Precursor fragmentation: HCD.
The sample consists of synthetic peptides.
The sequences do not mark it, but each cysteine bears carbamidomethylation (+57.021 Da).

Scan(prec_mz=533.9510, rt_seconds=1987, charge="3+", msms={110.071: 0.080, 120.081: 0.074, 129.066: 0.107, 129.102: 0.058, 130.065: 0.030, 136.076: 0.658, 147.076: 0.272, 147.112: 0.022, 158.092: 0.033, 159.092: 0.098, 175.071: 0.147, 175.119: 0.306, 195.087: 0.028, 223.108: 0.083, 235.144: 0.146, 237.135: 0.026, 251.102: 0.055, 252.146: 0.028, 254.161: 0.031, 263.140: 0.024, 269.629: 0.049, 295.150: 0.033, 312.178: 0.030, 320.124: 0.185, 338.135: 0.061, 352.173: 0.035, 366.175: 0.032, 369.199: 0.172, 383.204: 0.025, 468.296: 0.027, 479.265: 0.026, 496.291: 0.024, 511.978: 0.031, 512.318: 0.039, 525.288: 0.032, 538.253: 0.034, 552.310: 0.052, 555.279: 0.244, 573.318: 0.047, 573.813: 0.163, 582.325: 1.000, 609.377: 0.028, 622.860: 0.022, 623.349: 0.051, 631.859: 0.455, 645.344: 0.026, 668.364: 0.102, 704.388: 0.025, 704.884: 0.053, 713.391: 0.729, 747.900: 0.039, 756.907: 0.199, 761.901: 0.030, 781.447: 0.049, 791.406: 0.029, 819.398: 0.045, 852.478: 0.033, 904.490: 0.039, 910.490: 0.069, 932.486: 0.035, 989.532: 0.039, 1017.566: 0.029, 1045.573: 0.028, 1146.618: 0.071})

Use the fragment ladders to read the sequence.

With a charge of 3+, the precursor at m/z 533.9510 amounts to 1598.831 Da as a neutral molecule.

y ions, from the C-terminus, starting at water plus a proton (19.018):
y1 175.119: +156.101 = R
y2 312.178: +137.059 = H
y3 369.199: +57.021 = G
y4 555.279: +186.080 = W
y5 668.364: +113.085 = L/I
y6 781.447: +113.083 = L/I
y7 910.490: +129.043 = E
Step from the final y ion to the whole peptide (MH+): 689.35 = an unresolved gap

Stepping through the b ions from the N-terminus, beginning from a proton (1.007):
b2 175.071: +174.064 = a gap consistent with S + S
b3 338.135: +163.064 = Y
b? 819.398: +481.263 = an unresolved gap
b? 932.486: +113.088 = L/I
b? 1045.573: +113.087 = L/I

From b 338.135, y 910.490 and the neutral mass: 352.22 = an unresolved gap

Sequence with mass gaps: [174.064]Y[352.22]ELLWGHR. Each L may be isoleucine.

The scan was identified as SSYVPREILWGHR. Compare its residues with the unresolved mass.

174.064 Da is SS, whose residues add up to 174.064.
352.22 Da is VPR, whose residues add up to 352.222.
Calculated mass 1598.832 Da; observed 1598.831 Da.

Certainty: 0.99
Assigned peaks: 110.071 [imm(H)]; 136.076 [imm(Y)]; 147.076 [a2]; 158.092 [y1-NH3]; 159.092 [imm(W)]; 175.071 [b2]; 175.119 [y1]; 195.087 [internal GH]; 223.108 [internal SY-CO]; 235.144 [internal YV-CO]; 251.102 [internal SY]; 254.161 [internal PR]; 263.140 [internal YV]; 269.629 [y4-NH3++]; 295.150 [y2-NH3]; 312.178 [y2]; 320.124 [b3-H2O]; 338.135 [b3]; 352.173 [y3-NH3]; 369.199 [y3]; 383.204 [internal PRE]; 496.291 [internal PREI]; 512.318 [internal REIL]; 525.288 [y8-NH3++]; 538.253 [y4-NH3]; 555.279 [y4]; 573.318 [y9-H2O++]; 573.813 [y9-NH3++]; 582.325 [y9++]; 622.860 [y10-H2O++]; 623.349 [y10-NH3++]; 631.859 [y10++]; 668.364 [y5]; 704.388 [y11-H2O++]; 704.884 [y11-NH3++]; 713.391 [y11++]; 747.900 [y12-H2O++]; 756.907 [y12++]; 781.447 [y6]; 791.406 [a7]; 819.398 [b7]; 904.490 [a8]; 910.490 [y7]; 932.486 [b8]; 1017.566 [a9]; 1045.573 [b9]; 1146.618 [y9-NH3]